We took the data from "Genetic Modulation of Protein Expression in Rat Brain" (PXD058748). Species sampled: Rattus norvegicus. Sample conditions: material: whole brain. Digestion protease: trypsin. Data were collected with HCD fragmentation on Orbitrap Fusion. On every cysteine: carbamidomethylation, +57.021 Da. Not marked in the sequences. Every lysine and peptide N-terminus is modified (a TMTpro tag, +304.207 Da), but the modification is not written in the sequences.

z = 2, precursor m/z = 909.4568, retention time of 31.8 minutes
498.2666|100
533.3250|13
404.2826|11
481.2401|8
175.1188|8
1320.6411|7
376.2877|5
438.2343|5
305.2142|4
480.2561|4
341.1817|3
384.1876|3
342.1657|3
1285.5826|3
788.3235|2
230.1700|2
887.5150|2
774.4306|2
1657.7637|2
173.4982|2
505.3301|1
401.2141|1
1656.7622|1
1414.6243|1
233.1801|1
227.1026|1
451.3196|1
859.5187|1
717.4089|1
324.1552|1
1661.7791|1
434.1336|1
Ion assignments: {"y1 +R": 175.1188, "y3 +PE": 401.2141, "y4 +P": 498.2666, "y12": 1285.5826, "y13 +E": 1414.6243, "b1 +V": 404.2826, "b2 +E": 533.3250, "b4 +PS": 717.4089, "b5 +G": 774.4306, "b6 +I": 887.5150, "b10": 1320.6411, "y3-NH3": 384.1876, "y4-H2O": 480.2561, "y4-NH3": 481.2401, "a1": 376.2877, "a2": 505.3301, "a6": 859.5187, "EP internal": 227.1026, "PPE internal": 324.1552, "TCGD internal": 434.1336, "intact tag": 305.2142}
What it could be:
  VEPSGITCGDPPER (confidence 99%)
Mods: only the fixed ones | Calculated mass: 1816.8950 Da | Mass error: +2.2 ppm | Bonds covered: 8 of 13 | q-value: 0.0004 | Protein: Netrin G2 (Ntng2, A0A8I5ZVI0) | Position in protein: 54-67 | Order not shown by the fragments: P3-S4, T7-D10, P12-E13